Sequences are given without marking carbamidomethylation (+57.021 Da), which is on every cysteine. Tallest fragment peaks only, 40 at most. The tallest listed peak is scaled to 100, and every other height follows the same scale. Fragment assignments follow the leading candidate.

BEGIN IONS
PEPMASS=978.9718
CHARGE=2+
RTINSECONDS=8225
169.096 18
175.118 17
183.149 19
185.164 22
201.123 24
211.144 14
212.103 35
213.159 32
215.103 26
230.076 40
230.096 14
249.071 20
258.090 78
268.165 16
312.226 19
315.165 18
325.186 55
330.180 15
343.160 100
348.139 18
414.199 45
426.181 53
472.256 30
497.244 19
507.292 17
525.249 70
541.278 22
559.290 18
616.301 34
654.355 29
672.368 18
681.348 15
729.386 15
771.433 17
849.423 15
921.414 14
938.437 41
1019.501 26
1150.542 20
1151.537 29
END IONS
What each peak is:
b2 230.076
y2 249.071
internal-PAV 268.165
a3 315.165
internal-PNL 325.186
b3 343.160
y3 348.139
b4 414.199
internal-APCP 426.181
internal-PNLF 472.256
internal-PCPAV 525.249
internal-PNLFSI 672.368
b9-NH3 921.414
b9 938.437
y9 1019.501
First choice: NDLAPCPAVPNLFSIVDD
Conf.: 90%
Molecular formula: C86H133N21O29S; Theoretical neutral mass: 1955.9299 Da; Error: -0.4 ppm; Matched intensity: 49%; Bond coverage: 6 of 17; Protein match: Iron-sulfur cluster assembly transcription factor IscR, putative (SPO2025, Q5LRU9)

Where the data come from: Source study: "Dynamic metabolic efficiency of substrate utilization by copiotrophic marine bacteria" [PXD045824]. Organisms in this study: Alteromonas macleodii and Ruegeria pomeroyi DSS-3. Proteins were subjected to digestion with trypsin. MS instrument: Orbitrap Fusion.